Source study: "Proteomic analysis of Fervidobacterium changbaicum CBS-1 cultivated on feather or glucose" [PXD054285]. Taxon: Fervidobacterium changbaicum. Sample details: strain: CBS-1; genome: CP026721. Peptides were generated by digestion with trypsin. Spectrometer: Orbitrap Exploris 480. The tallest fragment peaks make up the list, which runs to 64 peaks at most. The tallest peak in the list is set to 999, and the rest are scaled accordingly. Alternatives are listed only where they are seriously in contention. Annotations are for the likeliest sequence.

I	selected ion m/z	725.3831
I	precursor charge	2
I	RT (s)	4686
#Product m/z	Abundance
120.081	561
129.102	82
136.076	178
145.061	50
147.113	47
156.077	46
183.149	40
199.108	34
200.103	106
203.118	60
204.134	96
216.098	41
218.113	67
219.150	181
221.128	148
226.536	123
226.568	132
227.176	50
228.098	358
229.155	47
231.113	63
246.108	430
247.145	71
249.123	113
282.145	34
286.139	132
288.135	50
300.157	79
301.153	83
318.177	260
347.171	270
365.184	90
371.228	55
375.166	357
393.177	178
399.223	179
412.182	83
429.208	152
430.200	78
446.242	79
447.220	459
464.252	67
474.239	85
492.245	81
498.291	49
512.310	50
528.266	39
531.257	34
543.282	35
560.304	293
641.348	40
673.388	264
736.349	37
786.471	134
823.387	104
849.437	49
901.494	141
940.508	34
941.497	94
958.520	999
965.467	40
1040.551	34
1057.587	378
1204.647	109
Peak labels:
y(1): 147.113
y(2): 204.134
y(3): 318.177
y(4): 447.220
y(5): 560.304
y(6): 673.388
y(7): 786.471
y(8): 901.494
y(9): 958.520
y(10): 1057.587
y(11): 1204.647
b(2): 145.061
b(3): 246.108
b(4): 393.177
b(5): 492.245
y(1)-H2O: 129.102
y(3)-NH3: 301.153
y(4)-H2O: 429.208
y(5)-NH3: 543.282
y(9)-H2O: 940.508
y(9)-NH3: 941.497
b(3)-H2O: 228.098
b(4)-H2O: 375.166
b(5)-H2O: 474.239
b(6)-H2O: 531.257
a(3): 218.113
a(4): 365.184
a(5): 464.252
internal-FV-CO: 219.150
internal-TF-CO: 221.128
internal-IL: 227.176
internal-TF-H2O: 231.113
internal-FV: 247.145
internal-TF: 249.123
internal-GDI: 286.139
internal-GDIL: 399.223
imm. F: 120.081
Rank 1: SGTFVGDILIENGK, very strong
Modifications: none
Calculated monoisotopic mass: 1448.7511 Da
Matched intensity: 78%
Protein: Amidohydrolase (CBS1_09760, A0ABX5QU55)
Position in protein: 15-28
Protein's organism: Fervidobacterium changbaicum
Neutral mass: 1448.752 Da
Specificity: one end was not made by the enzyme
Order taken from the database: S1-G2